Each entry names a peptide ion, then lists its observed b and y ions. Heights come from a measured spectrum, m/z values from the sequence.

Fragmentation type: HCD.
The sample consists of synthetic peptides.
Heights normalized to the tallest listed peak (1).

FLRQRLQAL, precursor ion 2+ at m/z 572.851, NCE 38
132.102 ... 0.750 (y1)
203.139 ... 0.625 (y2)
261.160 ... 0.438 (b2)
351.214 ... 0.812 (b5^2+)
407.756 ... 0.625 (b6^2+)
417.261 ... 0.438 (b3)
442.775 ... 0.250 (y7^2+)
471.785 ... 0.375 (b7^2+)
499.317 ... 0.250 (y8^2+)
507.304 ... 0.125 (b8^2+)
545.319 ... 0.125 (b4)
600.383 ... 0.250 (y5)
701.421 ... 0.125 (b5)
728.441 ... 1.000 (y6)
814.505 ... 0.125 (b6)

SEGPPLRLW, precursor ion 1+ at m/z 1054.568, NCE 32
274.103 ... 0.030 (b3)
371.156 ... 0.040 (b4)
474.282 ... 0.050 (y3)
581.293 ... 0.040 (b6)
737.394 ... 0.220 (b7)
781.472 ... 0.130 (y6)
838.493 ... 1.000 (y7)
850.478 ... 0.110 (b8)

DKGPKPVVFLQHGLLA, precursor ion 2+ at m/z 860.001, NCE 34
203.139 ... 0.070 (y2)
244.129 ... 0.100 (b2)
301.151 ... 0.060 (b3)
398.203 ... 0.020 (b4)
484.782 ... 0.060 (b9^2+)
510.303 ... 0.320 (y5)
526.298 ... 0.210 (b5)
541.324 ... 0.080 (b10^2+)
597.356 ... 0.020 (y11^2+)
605.353 ... 0.070 (b11^2+)
638.362 ... 0.040 (y6)
673.883 ... 0.230 (b12^2+)
702.393 ... 1.000 (b13^2+)
722.420 ... 0.070 (b7)
738.440 ... 0.050 (y14^2+)
751.446 ... 0.050 (y7)
758.935 ... 0.430 (b14^2+)
802.488 ... 0.060 (y15^2+)
815.477 ... 0.190 (b15^2+)
821.488 ... 0.190 (b8)
898.515 ... 0.040 (y8)
968.556 ... 0.140 (b9)
997.583 ... 0.040 (y9)
1081.641 ... 0.210 (b10)
1096.651 ... 0.020 (y10)
1193.704 ... 0.210 (y11)
1209.699 ... 0.420 (b11)

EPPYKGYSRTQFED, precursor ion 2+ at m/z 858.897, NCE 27
227.103 ... 0.050 (b2)
410.156 ... 0.020 (y3)
615.791 ... 0.070 (y10^2+)
654.323 ... 0.040 (b11^2+)
697.323 ... 0.030 (y11^2+)
727.857 ... 0.030 (b12^2+)
745.849 ... 0.260 (y12^2+)
792.378 ... 0.080 (b13^2+)
794.376 ... 1.000 (y13^2+)
882.395 ... 0.050 (y7)
1045.458 ... 0.040 (y8)
1102.480 ... 0.350 (y9)
1230.575 ... 0.090 (y10)
1393.638 ... 0.040 (y11)
1490.691 ... 0.120 (y12)

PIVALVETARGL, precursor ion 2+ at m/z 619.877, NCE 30
132.102 ... 0.050 (y1)
189.123 ... 0.020 (y2)
211.144 ... 0.180 (b2)
310.213 ... 0.090 (b3)
345.224 ... 0.070 (y3)
381.250 ... 0.070 (b4)
416.262 ... 0.130 (y4)
429.756 ... 0.030 (y8^2+)
494.334 ... 0.030 (b5)
514.809 ... 0.010 (y10^2+)
517.309 ... 0.290 (y5)
646.352 ... 0.750 (y6)
745.420 ... 1.000 (y7)
858.504 ... 0.640 (y8)
929.541 ... 0.850 (y9)
1028.610 ... 0.850 (y10)
1141.694 ... 0.020 (y11)

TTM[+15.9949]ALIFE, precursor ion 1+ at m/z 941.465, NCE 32
203.103 ... 0.020 (b2)
295.129 ... 0.090 (y2)
350.138 ... 0.240 (b3)
421.175 ... 1.000 (b4)
534.259 ... 0.590 (b5)
647.343 ... 0.110 (b6)

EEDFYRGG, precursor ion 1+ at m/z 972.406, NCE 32
289.162 ... 0.080 (y3)
374.119 ... 0.170 (b3)
452.225 ... 0.070 (y4)
521.188 ... 0.120 (b4)
599.294 ... 1.000 (y5)
714.321 ... 0.360 (y6)
840.352 ... 0.190 (b6)
843.363 ... 0.240 (y7)

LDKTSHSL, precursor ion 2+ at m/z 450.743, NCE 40
110.071 ... 1.000 (immonium H)
132.102 ... 0.350 (y1)
219.134 ... 0.380 (y2)
229.118 ... 0.130 (b2)
336.687 ... 0.100 (y6^2+)
341.680 ... 0.180 (b6^2+)
356.193 ... 0.520 (y3)
385.196 ... 0.180 (b7^2+)
443.225 ... 0.160 (y4)
544.273 ... 0.290 (y5)
545.293 ... 0.190 (b5)
672.367 ... 0.150 (y6)
769.384 ... 0.160 (b7)
787.394 ... 0.160 (y7)

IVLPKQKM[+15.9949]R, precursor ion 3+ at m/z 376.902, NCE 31
175.119 ... 0.070 (y1)
213.160 ... 0.150 (b2)
322.154 ... 0.020 (y2)
353.705 ... 0.110 (y5^2+)
402.231 ... 1.000 (y6^2+)
450.249 ... 0.060 (y3)
458.773 ... 0.350 (y7^2+)
508.308 ... 0.120 (y8^2+)
578.308 ... 0.130 (y4)
706.403 ... 0.080 (y5)
803.456 ... 0.120 (y6)

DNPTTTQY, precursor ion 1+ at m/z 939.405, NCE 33
230.077 ... 1.000 (b2)
310.140 ... 0.290 (y2)
327.130 ... 0.280 (b3)
428.178 ... 0.480 (b4)
512.235 ... 0.080 (y4)
630.273 ... 0.080 (b6)
710.336 ... 0.770 (y6)